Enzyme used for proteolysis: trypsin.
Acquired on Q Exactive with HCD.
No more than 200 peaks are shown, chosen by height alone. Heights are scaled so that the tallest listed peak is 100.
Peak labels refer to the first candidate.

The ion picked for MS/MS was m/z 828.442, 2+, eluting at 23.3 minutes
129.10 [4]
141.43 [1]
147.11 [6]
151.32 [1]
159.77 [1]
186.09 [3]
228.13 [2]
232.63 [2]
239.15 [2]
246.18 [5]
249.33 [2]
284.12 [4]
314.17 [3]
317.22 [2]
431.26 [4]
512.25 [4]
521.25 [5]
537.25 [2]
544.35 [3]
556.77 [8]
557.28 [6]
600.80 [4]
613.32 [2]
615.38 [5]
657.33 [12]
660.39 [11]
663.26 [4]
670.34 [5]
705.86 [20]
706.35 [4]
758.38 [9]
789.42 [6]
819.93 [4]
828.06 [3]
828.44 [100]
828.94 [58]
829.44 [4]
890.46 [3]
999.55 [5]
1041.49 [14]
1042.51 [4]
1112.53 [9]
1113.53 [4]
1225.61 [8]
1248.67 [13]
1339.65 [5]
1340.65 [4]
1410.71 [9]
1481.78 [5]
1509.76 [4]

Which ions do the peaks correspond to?
y1 147.11, y2 246.18, y3 317.22, y4 431.26, y5 544.35, y6 615.38, y10 999.55, b6 657.33, b7 758.38, b10 1041.49, b10++ 521.25, b11 1112.53, b11++ 556.77, b12 1225.61, b12++ 613.32, b13 1339.65, b13++ 670.34, b14 1410.71, b14++ 705.86, b15 1509.76, y1-H2O 129.10, b2-NH3 239.15, b10-H2O++ 512.25, a15 1481.78, p-NH3++ 819.93, p++ 828.44, int. NA 186.09, int. LN 228.13, int. PAD 284.12, b11++ isotope 557.28, b14++ isotope 706.35, p++ isotope 828.94, p++ 2nd isotope 829.44, b11 isotope 1113.53, b13 isotope 1340.65

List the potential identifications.
VRTNADTPADALNAVK (0.99)

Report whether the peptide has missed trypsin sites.
Yes: after R2 (1 in all).